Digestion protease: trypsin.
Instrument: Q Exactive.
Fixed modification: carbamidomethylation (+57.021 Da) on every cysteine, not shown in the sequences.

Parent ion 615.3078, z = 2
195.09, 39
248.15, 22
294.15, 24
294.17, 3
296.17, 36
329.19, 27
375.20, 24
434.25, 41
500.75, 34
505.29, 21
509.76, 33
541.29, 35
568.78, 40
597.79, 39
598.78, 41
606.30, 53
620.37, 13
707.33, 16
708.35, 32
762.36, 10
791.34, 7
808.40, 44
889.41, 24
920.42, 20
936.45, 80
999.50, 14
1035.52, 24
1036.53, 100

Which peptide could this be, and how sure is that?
{"GHVQTSDAMRK": "99%"}

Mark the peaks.
y3 434.25; y4 505.29; y7 808.40; y8 936.45; y9 1035.52; b2 195.09; b3 294.15; parent-H2O++ 606.30

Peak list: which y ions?
y3, y4, y7, y8 and y9.